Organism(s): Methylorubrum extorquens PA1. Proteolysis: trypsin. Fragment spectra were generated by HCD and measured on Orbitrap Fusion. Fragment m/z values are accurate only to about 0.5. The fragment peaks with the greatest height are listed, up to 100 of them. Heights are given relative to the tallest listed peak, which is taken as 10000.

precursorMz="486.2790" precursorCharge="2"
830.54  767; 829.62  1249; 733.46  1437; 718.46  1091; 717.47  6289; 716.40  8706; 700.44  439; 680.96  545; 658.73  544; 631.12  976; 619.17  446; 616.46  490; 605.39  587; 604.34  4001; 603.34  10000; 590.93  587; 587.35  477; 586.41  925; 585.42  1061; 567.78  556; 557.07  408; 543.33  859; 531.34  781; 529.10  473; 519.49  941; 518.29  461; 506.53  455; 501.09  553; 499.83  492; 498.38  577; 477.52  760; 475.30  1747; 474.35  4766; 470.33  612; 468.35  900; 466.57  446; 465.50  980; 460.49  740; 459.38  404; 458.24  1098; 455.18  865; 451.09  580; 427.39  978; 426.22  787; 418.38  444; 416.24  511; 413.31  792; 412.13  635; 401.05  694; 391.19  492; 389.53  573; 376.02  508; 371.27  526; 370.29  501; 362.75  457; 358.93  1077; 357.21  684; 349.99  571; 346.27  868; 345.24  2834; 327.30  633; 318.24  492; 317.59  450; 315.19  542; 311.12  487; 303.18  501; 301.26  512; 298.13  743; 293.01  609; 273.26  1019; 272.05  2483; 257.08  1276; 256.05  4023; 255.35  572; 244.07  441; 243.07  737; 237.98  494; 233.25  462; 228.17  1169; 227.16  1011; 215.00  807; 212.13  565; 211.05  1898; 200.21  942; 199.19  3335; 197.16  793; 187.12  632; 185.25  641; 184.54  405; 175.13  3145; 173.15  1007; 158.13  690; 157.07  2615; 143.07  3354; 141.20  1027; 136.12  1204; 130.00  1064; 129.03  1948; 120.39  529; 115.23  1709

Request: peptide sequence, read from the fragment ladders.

Precursor m/z 486.2790 at 2+ works out to 970.543 Da neutral mass.

The y-ion series, read from the C-terminus, with a start of 19.018 (water plus a proton):
y1 175.13: +156.11 = R
y3 345.24: +170.11 = possibly A + V, or G + L/I
y4 474.35: +129.11 = E
y5 603.34: +128.99 = E
y6 716.40: +113.06 = L/I
y7 829.62: +113.22 = L/I
Subtract the last y ion from the whole peptide (MH+): 141.93 = maybe A + A

We read the b series from the N-terminus, starting from a proton (1.007):
b2 143.07: +142.06 = maybe A + A
b3 256.05: +112.98 = L/I
b5 498.38: +242.33 = possibly E + L/I, or K/Q + N

Partial sequence: <142.06>LLEE<170.11>R. L is written for L/I.

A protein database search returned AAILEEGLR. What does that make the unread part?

142.06 Da is AA, whose residues add up to 142.074.
170.11 Da is GL, whose residues add up to 170.106.
Its calculated mass is 970.545 Da, and the precursor gives 970.543.

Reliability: 0.99
Annotated peaks: y1 at 175.13, y3 at 345.24, y4 at 474.35, y5 at 603.34, y6 at 716.40, y6++ at 358.93, y7 at 829.62, b2 at 143.07, b3 at 256.05, b5 at 498.38, y1-H2O at 157.07, a2 at 115.23, a3 at 228.17, y4 iso1 at 475.30, y5 iso1 at 604.34, y7 iso1 at 830.54